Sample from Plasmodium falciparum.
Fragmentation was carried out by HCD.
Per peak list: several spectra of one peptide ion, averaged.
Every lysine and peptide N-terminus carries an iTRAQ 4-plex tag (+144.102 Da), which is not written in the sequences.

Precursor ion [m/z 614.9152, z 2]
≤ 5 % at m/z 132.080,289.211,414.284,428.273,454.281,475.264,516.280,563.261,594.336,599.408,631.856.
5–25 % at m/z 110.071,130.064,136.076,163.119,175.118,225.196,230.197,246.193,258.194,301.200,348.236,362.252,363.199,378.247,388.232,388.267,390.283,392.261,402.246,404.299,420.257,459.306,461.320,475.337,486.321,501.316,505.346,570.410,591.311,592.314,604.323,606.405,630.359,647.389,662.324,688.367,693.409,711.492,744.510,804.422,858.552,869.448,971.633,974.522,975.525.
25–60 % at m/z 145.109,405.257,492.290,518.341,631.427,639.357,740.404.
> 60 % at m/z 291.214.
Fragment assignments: 291.214 = y1 +K, 405.257 = y2 +N, 518.341 = y3 +I, 631.427 = y4 +I, 744.510 = y5 +L, 858.552 = y6 +N, 971.633 = y7 +L, 486.321 = y7^2, 258.194 = b1 +L, 711.492 = b5, 388.232 = y2-NH3, 501.316 = y3-NH3, 230.197 = a1, 606.405 = parent-NH3^2, 145.109 = whole tag
Assignment: LLNLIINK
Probability correct: 99%
Modified residues: only the fixed ones; Chemical formula: C52[13C]6H105N13[15N]2O13; Monoisotopic mass: 1227.8158 Da; Intensity explained: 40%; Stretches of unproven order: none